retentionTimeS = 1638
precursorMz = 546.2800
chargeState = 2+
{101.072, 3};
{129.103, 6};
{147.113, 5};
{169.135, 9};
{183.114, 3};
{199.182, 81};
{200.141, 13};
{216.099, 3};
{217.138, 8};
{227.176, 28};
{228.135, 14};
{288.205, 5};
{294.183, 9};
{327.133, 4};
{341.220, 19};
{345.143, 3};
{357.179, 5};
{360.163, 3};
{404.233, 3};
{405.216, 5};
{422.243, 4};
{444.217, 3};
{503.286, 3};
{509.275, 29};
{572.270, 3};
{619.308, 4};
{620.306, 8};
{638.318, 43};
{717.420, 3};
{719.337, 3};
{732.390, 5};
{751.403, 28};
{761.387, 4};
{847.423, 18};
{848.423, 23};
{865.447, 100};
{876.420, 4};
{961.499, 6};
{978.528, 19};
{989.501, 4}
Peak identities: 288.21 y2, 619.31 y5, 732.39 y6, 847.42 y7, 360.16 b3, 217.14 a2
Leading candidate: LMDLESDLR, 90%
PTMs: none | Formula: C45H78N12O17S | Explained intensity: 8% | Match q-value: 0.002 | Source protein: Histidine kinase (C3Y92_00640, A0A4P6HHJ8) | Neutral mass: 1090.545 Da | Order taken from the database: L1-M2, E5-D7, L8-R9
Probably co-isolated: LLNIESQFK [z=2] - 147.11 y1, 227.18 b2, 294.18 y2, 341.22 b3, 422.24 y3, 509.28 y4, 638.32 y5, 751.40 y6, 865.45 y7, 978.53 y8

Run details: Protease: trypsin. Instrument = Orbitrap Exploris 480; fragmentation = HCD.